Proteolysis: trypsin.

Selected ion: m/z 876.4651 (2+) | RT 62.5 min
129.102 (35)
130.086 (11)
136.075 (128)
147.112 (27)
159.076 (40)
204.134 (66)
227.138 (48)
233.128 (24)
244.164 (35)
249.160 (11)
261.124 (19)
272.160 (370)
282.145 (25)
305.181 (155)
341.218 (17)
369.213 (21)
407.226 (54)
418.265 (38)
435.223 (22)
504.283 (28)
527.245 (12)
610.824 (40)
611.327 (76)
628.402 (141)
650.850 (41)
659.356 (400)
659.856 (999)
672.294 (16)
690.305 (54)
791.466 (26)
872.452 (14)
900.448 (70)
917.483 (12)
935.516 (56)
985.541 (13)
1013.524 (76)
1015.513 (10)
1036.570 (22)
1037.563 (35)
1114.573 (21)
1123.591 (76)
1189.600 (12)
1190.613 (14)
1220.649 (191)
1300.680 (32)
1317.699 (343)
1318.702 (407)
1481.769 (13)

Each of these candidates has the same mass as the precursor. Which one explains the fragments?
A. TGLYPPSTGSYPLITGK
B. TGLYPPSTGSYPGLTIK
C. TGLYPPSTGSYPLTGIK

A, TGLYPPSTGSYPLITGK.

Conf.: 0.99
Annotated peaks: 129.102 (y1-H2O), 130.086 (y1-NH3), 136.075 (immonium Y), 147.112 (y1), 159.076 (b2), 204.134 (y2), 233.128 (YP-CO internal), 244.164 (a3), 261.124 (YP internal), 272.160 (b3), 282.145 (PPS internal), 305.181 (y3), 407.226 (a4), 418.265 (y4), 435.223 (b4), 527.245 (PPSTGS internal), 610.824 (y12(2+)), 628.402 (y6), 659.356 (y13(2+)), 791.466 (y7), 935.516 (y9), 1036.570 (y10), 1123.591 (y11), 1220.649 (y12), 1300.680 (y13-NH3), 1317.699 (y13), 1318.702 (y13 isotope)